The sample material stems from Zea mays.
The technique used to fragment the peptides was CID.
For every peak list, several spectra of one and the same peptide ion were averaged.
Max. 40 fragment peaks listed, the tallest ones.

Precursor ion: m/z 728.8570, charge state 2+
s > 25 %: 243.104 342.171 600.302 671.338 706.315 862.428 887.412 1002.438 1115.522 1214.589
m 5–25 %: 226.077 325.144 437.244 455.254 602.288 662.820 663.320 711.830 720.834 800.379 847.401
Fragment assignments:
m/z 437.244: y3
m/z 600.302: y4
m/z 671.338: y5
m/z 800.379: y6
m/z 887.412: y7
m/z 1002.438: y8
m/z 1115.522: y9
m/z 1214.589: y10
m/z 243.104: b2
m/z 342.171: b3
m/z 455.254: b4
m/z 662.820: y11-H2O^2+
m/z 663.320: y11-NH3^2+
m/z 226.077: b2-NH3
m/z 325.144: b3-NH3
Hits:
* NQVLDSEAYVYR [firm, 99%]
Calculated monoisotopic mass: 1455.6994 Da